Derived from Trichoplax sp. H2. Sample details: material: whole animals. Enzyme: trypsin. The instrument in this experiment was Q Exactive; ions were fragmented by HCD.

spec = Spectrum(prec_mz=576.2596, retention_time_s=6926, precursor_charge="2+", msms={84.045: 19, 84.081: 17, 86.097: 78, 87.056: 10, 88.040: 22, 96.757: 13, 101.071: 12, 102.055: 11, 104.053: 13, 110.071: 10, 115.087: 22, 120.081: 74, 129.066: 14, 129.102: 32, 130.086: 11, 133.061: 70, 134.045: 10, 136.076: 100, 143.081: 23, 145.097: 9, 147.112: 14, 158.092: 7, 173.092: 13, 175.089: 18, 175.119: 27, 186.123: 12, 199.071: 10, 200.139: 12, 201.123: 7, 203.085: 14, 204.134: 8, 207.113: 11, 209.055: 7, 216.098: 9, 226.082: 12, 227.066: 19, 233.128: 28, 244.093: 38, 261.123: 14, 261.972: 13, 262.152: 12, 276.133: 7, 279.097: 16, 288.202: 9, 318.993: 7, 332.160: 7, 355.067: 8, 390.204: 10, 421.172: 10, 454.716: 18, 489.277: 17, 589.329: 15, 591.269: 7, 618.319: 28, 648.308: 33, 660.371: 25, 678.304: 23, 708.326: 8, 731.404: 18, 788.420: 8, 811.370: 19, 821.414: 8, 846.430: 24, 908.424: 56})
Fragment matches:
175.12	y(1) +R
262.15	y(2) +S
648.31	y(5) +AWE
811.37	y(6) +Y
908.42	y(7) +P
454.72	y(7)^2
244.09	b(2) +DQ
158.09	y(1)-17
226.08	b(2)-18
227.07	b(2)-17
88.04	a(1)
216.10	a(2)
332.16	int PYA
84.05	Imm-E-18
101.07	Imm-Q
102.06	Imm-E
136.08	Imm-Y
Candidates:
  DQPYAWESR | 99%
Mods: none; Formula: C51H70N14O17; Monoisotopic mass: 1150.5043 Da; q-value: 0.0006; Neutral mass: 1150.505 Da; Order not fixed by the main ion series: D1-Q2, A5-E7
Probable co-eluting peptide: AAYDIEVNTR, charge 2, m/z 576.29; its peaks: b(2) 143.08, b(4) 421.17, y(4) 489.28, y(5) 618.32, y(6) 731.40, y(7) 846.43